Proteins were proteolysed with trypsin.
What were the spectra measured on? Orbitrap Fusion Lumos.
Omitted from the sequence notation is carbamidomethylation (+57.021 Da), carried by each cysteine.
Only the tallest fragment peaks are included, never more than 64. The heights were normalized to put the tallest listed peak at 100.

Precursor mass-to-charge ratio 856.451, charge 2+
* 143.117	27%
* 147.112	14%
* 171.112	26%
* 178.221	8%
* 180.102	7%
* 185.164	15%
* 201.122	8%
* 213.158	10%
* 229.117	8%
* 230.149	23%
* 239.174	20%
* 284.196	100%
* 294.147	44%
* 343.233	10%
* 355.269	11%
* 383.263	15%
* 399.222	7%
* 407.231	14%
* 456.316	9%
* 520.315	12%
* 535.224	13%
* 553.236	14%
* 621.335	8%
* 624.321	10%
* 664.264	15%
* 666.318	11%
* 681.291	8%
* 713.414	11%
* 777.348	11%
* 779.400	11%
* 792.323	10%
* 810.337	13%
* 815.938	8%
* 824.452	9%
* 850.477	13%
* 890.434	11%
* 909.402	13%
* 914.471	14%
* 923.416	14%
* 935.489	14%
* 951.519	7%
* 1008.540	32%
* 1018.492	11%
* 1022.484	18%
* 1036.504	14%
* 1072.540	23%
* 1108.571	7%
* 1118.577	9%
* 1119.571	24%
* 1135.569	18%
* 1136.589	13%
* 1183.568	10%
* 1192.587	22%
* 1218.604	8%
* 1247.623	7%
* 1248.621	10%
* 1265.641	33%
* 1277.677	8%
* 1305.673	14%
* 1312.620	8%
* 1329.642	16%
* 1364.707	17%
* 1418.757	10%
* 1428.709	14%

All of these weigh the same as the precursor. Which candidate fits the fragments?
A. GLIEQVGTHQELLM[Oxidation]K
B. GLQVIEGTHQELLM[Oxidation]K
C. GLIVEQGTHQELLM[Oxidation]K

It is C, GLIVEQGTHQELLM[Oxidation]K. Count of matched b and y ions: 13 for A, 11 for B and 15 for C.

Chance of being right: 99%
Matched peaks: b3 284.20, y2 294.15, y11-CH4SO 1265.64, y9-CH4SO 1008.54, a2 143.12, b2 171.11, y2-CH4SO 230.15, y9 1072.54, b11 1192.59, y12-CH4SO 1364.71, y11 1329.64, b4 383.26, int(IV-CO) 185.16, y12 1428.71, y3 407.23, b9 935.49, y7 914.47, y1 147.11, b12 1305.67, y7-CH4SO 850.48, y4 520.32, a4 355.27, y6-CH4SO 713.41, b13 1418.76, int(IV) 213.16, y10-NH3 1183.57, y3-CH4SO 343.23, p-CH4SO++ 824.45, y4-CH4SO 456.32, int(VE) 229.12, int(VE-CO) 201.12, y11-NH3 1312.62, a12 1277.68, y8-CH4SO 951.52